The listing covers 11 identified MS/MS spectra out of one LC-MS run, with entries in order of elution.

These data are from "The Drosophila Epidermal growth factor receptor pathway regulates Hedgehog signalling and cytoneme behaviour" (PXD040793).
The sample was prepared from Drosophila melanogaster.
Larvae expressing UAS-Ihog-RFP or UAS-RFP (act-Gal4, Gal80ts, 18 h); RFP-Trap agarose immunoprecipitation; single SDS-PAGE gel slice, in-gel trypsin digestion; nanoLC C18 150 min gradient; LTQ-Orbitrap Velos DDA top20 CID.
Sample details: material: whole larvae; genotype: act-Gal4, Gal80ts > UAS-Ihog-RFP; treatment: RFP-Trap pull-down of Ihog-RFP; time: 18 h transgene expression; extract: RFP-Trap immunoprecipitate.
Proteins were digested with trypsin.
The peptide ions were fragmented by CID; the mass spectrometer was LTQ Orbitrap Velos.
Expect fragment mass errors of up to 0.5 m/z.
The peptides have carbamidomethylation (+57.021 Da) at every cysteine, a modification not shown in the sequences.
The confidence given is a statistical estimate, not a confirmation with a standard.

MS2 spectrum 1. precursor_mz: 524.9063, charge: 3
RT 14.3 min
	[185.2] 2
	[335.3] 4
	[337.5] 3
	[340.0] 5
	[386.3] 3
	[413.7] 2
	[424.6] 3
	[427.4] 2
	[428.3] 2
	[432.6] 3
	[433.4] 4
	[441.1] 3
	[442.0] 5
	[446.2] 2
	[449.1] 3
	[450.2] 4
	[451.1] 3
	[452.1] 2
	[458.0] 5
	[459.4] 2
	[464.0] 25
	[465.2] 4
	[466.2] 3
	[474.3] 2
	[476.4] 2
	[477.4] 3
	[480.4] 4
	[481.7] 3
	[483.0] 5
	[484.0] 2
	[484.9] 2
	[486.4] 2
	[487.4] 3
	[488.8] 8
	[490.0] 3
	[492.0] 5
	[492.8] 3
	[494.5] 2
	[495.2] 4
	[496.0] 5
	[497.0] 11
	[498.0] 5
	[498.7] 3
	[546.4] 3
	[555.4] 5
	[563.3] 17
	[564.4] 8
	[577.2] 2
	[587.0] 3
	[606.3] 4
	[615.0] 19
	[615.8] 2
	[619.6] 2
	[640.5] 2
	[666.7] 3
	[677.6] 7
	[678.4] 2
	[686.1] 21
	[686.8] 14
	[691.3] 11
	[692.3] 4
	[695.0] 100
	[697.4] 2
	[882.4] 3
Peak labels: 464.0 = y3; 563.3 = y4; 691.3 = y5; 615.0 = y10^2+; 695.0 = y11^2+; 185.2 = b2; 697.4 = b6; 882.4 = b8; 497.0 = b9-18^2+; 686.1 = y11-18^2+ or y11-17^2+; 465.2 = y3 iso1; 692.3 = y5 iso1
Possible sequences:
* ALCTHNGQQVECR	99%
Chemical formula: C61H101N23O22S2; Backbone bonds with an ion: 6 of 12; Observed mass: 1571.697 Da

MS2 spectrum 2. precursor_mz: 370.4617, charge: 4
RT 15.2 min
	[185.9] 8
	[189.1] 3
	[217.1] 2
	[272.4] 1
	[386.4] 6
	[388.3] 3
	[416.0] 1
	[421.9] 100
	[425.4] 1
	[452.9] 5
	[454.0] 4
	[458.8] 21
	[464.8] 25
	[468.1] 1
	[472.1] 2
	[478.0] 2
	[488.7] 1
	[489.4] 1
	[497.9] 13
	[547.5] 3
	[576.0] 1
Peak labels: 386.4 = y4; 388.3 = y11^3+; 421.9 = y12^3+; 464.8 = y13^3+; 217.1 = b2; 497.9 = b9^2+; 547.5 = b10^2+; 458.8 = y13-18^3+; 189.1 = a2
Possible sequences:
* SETVRPRPAVGGPR	99%
Chemical formula: C62H107N23O19; Backbone bonds with an ion: 5 of 13; Observed mass: 1477.818 Da

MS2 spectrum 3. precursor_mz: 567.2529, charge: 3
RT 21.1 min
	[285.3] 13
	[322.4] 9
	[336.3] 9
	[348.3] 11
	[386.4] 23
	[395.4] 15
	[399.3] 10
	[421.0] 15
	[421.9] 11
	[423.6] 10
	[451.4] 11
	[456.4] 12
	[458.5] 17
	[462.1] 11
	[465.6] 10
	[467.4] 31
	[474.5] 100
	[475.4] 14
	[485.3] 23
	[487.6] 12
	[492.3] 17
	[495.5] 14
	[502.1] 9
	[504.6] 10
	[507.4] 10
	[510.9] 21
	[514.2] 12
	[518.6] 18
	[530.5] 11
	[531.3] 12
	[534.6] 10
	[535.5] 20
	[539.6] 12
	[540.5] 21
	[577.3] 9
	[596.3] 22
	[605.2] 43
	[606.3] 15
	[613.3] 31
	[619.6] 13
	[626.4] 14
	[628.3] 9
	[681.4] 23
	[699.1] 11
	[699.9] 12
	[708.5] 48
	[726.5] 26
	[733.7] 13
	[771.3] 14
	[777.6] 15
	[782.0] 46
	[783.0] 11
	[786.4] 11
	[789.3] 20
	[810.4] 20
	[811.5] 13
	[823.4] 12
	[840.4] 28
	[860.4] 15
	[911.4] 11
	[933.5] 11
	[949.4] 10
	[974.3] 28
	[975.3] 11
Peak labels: 485.3 = y4; 613.3 = y5; 726.5 = y6; 840.4 = y7; 421.0 = y7^2+; 911.4 = y8; 456.4 = y8^2+; 628.3 = y11^2+; 708.5 = y12^2+; 782.0 = y13^2+; 605.2 = b4; 789.3 = b6; 860.4 = b7; 974.3 = b8; 777.6 = b13^2+; 596.3 = y5-17; 771.3 = b6-18; 606.3 = b4 iso1; 975.3 = b8 iso1
Possible sequences:
* HFCCPSANIQHNSK	99%
Chemical formula: C70H106N24O22S2; Backbone bonds with an ion: 10 of 13; Observed mass: 1698.737 Da

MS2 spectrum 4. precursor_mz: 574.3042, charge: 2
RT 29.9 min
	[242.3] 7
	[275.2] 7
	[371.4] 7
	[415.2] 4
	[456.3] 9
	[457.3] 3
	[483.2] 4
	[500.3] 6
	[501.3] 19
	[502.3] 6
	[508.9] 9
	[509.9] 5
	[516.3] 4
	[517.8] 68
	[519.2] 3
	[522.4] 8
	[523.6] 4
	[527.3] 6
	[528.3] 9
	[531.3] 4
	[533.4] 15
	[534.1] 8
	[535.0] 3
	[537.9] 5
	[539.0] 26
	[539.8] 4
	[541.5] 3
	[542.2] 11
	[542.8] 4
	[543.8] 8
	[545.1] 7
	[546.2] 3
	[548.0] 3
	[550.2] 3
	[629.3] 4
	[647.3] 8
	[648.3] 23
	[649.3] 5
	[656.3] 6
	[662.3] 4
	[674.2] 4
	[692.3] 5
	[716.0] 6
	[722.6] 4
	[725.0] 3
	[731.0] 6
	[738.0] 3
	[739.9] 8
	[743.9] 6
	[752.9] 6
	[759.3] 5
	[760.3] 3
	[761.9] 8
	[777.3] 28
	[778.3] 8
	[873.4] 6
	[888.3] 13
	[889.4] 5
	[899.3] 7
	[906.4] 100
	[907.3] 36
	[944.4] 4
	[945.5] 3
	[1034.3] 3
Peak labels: 275.2 = y3; 501.3 = y5; 648.3 = y6; 777.3 = y7; 906.4 = y8; 517.8 = y9^2+; 371.4 = b3; 500.3 = b4; 647.3 = b5; 873.4 = b7; 944.4 = b8; 759.3 = y7-18; 888.3 = y8-18; 508.9 = y9-18^2+; 629.3 = b5-18; 502.3 = y5 iso1; 649.3 = y6 iso1; 778.3 = y7 iso1; 907.3 = y8 iso1
Possible sequences:
* IKEEFPEAGK	99%
Chemical formula: C52H82N12O17; Backbone bonds with an ion: 7 of 9; Observed mass: 1146.594 Da

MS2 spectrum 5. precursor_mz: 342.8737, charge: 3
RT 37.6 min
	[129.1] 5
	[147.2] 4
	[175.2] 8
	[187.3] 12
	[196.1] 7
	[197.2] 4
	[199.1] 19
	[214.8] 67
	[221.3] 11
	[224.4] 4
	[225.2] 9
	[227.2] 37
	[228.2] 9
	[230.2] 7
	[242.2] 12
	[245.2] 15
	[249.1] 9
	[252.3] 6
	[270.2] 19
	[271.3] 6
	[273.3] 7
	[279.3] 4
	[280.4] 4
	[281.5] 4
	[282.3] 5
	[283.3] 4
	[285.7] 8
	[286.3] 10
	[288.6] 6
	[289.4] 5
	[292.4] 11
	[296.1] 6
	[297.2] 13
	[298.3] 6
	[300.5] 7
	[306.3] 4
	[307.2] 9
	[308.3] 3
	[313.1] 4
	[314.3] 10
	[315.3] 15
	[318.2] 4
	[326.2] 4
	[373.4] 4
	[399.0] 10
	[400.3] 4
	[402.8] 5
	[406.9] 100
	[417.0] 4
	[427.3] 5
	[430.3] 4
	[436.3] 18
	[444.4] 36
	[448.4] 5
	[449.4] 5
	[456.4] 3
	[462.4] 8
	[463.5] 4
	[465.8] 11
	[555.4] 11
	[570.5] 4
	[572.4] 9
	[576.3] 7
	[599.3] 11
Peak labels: 175.2 = y1; 406.9 = y7^2+; 427.3 = b4; 599.3 = b6; 187.3 = a2
Possible sequences:
* TLLVGDPRR	85%
Chemical formula: C44H79N15O13; Backbone bonds with an ion: 4 of 8; Observed mass: 1025.599 Da

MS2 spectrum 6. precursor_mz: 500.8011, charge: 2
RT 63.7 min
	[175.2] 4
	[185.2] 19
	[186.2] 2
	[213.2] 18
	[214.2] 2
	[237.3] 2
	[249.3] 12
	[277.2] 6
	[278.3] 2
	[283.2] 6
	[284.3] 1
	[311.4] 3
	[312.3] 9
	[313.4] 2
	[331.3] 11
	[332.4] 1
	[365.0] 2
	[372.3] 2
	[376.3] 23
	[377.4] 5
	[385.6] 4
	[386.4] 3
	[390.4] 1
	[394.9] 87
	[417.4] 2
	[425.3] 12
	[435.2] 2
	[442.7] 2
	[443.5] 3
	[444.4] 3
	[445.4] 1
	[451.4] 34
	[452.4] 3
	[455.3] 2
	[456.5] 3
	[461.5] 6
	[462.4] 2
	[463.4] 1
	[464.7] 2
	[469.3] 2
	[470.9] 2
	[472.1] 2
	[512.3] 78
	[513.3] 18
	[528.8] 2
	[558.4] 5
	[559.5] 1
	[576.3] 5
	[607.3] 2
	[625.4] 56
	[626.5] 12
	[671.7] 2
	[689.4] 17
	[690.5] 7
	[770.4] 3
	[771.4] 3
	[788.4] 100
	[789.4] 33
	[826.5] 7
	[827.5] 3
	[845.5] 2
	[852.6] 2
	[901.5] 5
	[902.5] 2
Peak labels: 175.2 = y1; 312.3 = y2; 425.3 = y3; 512.3 = y4; 625.4 = y5; 788.4 = y6; 394.9 = y6^2+; 901.5 = y7; 451.4 = y7^2+; 213.2 = b2; 376.3 = b3; 576.3 = b5; 689.4 = b6; 826.5 = b7; 770.4 = y6-18; 771.4 = y6-17; 558.4 = b5-18; 185.2 = a2; 377.4 = b3 iso1; 513.3 = y4 iso1; 559.5 = b5-18 iso1; 626.5 = y5 iso1; 690.5 = b6 iso1; 789.4 = y6 iso1; 827.5 = b7 iso1; 902.5 = y7 iso1
Possible sequences:
* VLYISLHR	99%
Chemical formula: C47H77N13O11; Backbone bonds with an ion: 7 of 7; Observed mass: 999.588 Da

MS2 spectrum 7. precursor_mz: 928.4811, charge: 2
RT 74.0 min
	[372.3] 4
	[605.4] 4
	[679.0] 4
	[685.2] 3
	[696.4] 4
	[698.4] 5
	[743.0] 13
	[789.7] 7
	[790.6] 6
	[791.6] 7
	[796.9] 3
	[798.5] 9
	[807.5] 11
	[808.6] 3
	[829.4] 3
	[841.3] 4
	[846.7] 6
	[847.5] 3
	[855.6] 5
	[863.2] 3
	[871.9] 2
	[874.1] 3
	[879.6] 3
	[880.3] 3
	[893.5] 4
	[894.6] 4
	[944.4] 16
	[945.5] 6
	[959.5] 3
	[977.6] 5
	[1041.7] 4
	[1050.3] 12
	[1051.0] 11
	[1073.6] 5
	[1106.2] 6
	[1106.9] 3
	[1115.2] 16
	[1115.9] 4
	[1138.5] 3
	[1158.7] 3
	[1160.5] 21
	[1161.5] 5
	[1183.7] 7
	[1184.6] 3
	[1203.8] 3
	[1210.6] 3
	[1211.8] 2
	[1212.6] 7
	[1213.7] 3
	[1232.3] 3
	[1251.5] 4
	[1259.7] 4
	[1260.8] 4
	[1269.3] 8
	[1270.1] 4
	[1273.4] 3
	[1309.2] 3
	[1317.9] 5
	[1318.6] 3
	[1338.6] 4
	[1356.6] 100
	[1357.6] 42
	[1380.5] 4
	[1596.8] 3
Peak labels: 605.4 = y5; 847.5 = y7; 944.4 = y8; 1073.6 = y9; 1160.5 = y10; 1259.7 = y11; 1356.6 = y12; 743.0 = y13^2+; 807.5 = y14^2+; 871.9 = y15^2+; 696.4 = b6; 1138.5 = b10; 1251.5 = b11; 1380.5 = b12; 829.4 = y7-18; 1338.6 = y12-18; 798.5 = y14-18^2+; 945.5 = y8 iso1; 1161.5 = y10 iso1; 1357.6 = y12 iso1
Possible sequences:
* IEEKPVSEPEIESEIK	99%
Chemical formula: C81H134N18O31; Backbone bonds with an ion: 12 of 15; Observed mass: 1854.948 Da

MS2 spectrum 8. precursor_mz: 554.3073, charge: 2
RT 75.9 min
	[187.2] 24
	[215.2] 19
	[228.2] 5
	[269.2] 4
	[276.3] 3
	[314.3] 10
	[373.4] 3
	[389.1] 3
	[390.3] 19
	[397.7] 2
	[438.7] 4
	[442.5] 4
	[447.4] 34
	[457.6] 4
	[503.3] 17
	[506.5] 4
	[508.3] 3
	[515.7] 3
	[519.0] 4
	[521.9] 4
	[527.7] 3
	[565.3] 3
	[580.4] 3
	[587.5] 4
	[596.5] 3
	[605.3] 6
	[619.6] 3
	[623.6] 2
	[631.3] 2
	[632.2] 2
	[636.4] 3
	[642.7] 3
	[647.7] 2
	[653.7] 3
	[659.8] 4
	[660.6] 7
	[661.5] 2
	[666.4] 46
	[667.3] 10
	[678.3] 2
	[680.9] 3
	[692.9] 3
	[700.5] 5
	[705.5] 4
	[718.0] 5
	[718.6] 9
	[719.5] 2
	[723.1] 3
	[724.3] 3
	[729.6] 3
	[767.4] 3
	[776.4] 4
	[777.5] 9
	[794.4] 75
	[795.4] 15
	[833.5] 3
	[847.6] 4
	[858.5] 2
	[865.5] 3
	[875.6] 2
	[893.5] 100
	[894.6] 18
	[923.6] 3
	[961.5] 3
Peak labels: 276.3 = y2; 390.3 = y3; 503.3 = y4; 666.4 = y5; 794.4 = y6; 893.5 = y7; 447.4 = y7^2+; 215.2 = b2; 314.3 = b3; 442.5 = b4; 605.3 = b5; 718.6 = b6; 961.5 = b8; 776.4 = y6-18; 875.6 = y7-18; 700.5 = b6-18; 187.2 = a2; 667.3 = y5 iso1; 719.5 = b6 iso1; 795.4 = y6 iso1; 894.6 = y7 iso1
Possible sequences:
* TLVQYLNEK	99%
Chemical formula: C50H82N12O16; Backbone bonds with an ion: 7 of 8; Observed mass: 1106.600 Da

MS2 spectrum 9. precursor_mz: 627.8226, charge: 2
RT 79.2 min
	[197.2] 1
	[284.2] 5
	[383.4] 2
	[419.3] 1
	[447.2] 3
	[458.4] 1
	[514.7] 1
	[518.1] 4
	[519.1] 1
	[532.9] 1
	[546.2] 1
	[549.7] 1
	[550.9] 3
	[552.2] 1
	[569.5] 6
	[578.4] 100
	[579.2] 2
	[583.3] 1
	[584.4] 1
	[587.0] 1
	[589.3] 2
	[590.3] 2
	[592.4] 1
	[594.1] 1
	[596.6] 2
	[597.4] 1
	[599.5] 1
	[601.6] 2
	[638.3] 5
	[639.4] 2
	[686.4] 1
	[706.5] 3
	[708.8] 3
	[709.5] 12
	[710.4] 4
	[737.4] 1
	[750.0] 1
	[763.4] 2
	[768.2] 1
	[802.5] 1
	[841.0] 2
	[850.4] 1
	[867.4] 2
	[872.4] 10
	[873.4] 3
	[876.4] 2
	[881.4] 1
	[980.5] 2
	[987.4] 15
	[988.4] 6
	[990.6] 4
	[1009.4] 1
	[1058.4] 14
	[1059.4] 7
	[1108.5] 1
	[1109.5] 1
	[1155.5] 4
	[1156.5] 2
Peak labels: 638.3 = y5; 709.5 = y6; 872.4 = y7; 987.4 = y8; 1058.4 = y9; 1155.5 = y10; 578.4 = y10^2+; 867.4 = b8; 518.1 = a5; 639.4 = y5 iso1; 710.4 = y6 iso1; 873.4 = y7 iso1; 988.4 = y8 iso1; 1059.4 = y9 iso1; 1156.5 = y10 iso1
Possible sequences:
* VPADYASYLQK	99%
Chemical formula: C58H87N13O18; Backbone bonds with an ion: 7 of 10; Observed mass: 1253.631 Da

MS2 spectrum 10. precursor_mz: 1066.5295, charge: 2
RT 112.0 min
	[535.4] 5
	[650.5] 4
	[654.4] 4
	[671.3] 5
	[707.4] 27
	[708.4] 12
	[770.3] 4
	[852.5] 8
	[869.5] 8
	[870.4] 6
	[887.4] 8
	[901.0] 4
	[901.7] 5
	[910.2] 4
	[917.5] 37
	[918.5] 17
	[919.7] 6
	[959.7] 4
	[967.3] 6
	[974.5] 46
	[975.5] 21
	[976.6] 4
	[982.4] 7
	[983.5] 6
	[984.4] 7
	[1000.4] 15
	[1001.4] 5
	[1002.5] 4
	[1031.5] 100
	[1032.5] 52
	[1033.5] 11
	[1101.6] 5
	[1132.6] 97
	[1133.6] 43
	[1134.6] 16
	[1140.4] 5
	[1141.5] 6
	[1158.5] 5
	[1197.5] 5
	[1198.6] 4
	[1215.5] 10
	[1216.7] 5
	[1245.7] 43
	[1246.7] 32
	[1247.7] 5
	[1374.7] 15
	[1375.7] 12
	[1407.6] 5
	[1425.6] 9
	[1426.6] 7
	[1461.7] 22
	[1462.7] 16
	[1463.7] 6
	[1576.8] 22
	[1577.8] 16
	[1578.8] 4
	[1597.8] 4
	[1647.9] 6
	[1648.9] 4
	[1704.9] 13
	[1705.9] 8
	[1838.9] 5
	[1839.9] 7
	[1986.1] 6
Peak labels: 535.4 = y4; 650.5 = y5; 707.4 = y6; 917.5 = y8; 974.5 = y9; 1031.5 = y10; 1132.6 = y11; 1245.7 = y12; 1374.7 = y13; 1461.7 = y14; 1576.8 = y15; 1647.9 = y16; 1704.9 = y17; 910.2 = y18^2+; 671.3 = b7; 887.4 = b9; 1000.4 = b10; 1101.6 = b11; 1158.5 = b12; 1215.5 = b13; 1425.6 = b15; 1597.8 = b17; 1838.9 = b19; 901.0 = y18-18^2+; 654.4 = b7-17; 869.5 = b9-18; 982.4 = b10-18; 1140.4 = b12-18; 1141.5 = b12-17; 1197.5 = b13-18; 1407.6 = b15-18; 708.4 = y6 iso1; 918.5 = y8 iso1; 975.5 = y9 iso1; 1001.4 = b10 iso1; 1032.5 = y10 iso1; 1133.6 = y11 iso1; 1216.7 = b13 iso1; 1246.7 = y12 iso1; 1375.7 = y13 iso1; 1426.6 = b15 iso1; 1462.7 = y14 iso1; 1577.8 = y15 iso1; 1648.9 = y16 iso1; 1705.9 = y17 iso1; 1839.9 = b19 iso1
Possible sequences:
* VDVNGADSELTGGPLGDQIFK	99%
Chemical formula: C92H146N24O34; Backbone bonds with an ion: 15 of 20; Observed mass: 2131.044 Da

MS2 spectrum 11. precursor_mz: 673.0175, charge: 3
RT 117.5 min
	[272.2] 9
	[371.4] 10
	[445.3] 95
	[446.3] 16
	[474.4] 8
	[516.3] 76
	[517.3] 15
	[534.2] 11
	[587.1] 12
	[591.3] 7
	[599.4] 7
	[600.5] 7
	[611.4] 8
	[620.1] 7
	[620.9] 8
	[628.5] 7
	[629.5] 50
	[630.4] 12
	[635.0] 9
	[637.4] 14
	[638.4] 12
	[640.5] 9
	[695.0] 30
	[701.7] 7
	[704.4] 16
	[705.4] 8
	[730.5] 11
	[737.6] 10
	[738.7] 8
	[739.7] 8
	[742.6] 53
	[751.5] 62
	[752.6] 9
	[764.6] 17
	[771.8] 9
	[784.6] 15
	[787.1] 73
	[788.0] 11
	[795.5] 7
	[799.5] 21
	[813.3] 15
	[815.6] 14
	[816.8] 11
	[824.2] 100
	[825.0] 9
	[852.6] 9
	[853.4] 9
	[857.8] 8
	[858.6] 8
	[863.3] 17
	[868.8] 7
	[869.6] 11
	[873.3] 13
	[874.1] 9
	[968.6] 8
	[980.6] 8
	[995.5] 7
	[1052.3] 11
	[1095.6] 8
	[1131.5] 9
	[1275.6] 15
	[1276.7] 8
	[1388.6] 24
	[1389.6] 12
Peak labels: 445.3 = y4; 516.3 = y5; 629.5 = y6; 799.5 = y8; 824.2 = y16^2+; 980.6 = y19^2+; 272.2 = b3; 534.2 = b5; 591.3 = b6; 704.4 = b7; 1275.6 = b13; 1388.6 = b14; 695.0 = b14^2+; 751.5 = b15^2+; 787.1 = b16^2+; 611.4 = y6-18; 742.6 = y7 or y15^2+; 815.6 = b17^2+ or y16-17^2+; 446.3 = y4 iso1; 517.3 = y5 iso1; 630.4 = y6 iso1; 705.4 = b7 iso1; 1276.7 = b13 iso1; 1389.6 = b14 iso1
Possible sequences:
* GDVVYGINDGVEGLIAGNVR	99%
Chemical formula: C87H141N25O30; Backbone bonds with an ion: 11 of 19; Observed mass: 2016.031 Da